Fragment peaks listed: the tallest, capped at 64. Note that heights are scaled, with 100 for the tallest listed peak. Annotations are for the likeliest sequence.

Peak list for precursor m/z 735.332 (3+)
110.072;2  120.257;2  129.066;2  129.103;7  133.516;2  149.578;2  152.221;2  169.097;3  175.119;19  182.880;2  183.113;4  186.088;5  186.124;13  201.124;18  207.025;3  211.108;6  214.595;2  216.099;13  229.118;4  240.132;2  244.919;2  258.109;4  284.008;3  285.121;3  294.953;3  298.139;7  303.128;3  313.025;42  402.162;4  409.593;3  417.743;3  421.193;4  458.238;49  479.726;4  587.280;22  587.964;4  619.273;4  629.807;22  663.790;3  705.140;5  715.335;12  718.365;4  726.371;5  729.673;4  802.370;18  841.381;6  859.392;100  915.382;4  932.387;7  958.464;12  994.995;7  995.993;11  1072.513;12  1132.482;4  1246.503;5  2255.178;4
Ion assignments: 169.097 [internal PA]; 175.119 [y(1)]; 186.088 [internal NA]; 201.124 [a(2)]; 211.108 [b(2)-H2O]; 216.099 [internal SQ]; 229.118 [b(2)]; 258.109 [internal QE]; 298.139 [b(3)-H2O]; 402.162 [internal ESNA]; 421.193 [y(8)-H2O++]; 458.238 [y(4)]; 479.726 [y(9)++]; 587.280 [y(5)]; 663.790 [y(13)-NH3++]; 715.335 [y(6)]; 802.370 [y(7)]; 841.381 [y(8)-H2O]; 859.392 [y(8)]; 915.382 [b(9)-NH3]; 932.387 [b(9)]; 958.464 [y(9)]; 1072.513 [y(10)]; 1132.482 [b(11)]; 1246.503 [b(12)]
Rank 1: EVSSQESNAQ[Deamidated]ANVGSQEPADR
Match confidence: low
Could also be: EVSSQESN[Deamidated]AQANVGSQEPADR, very low; EVSSQ[Deamidated]ESNAQANVGSQEPADR, very low
Protein: Cyclic nucleotide-gated channel alpha-3 (CNGA3, Q16281) | Protein positions: 109-129 | Taxon: Homo sapiens

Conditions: Species sampled: Homo sapiens. The proteins were cleaved with trypsin. Peptides were fragmented with HCD.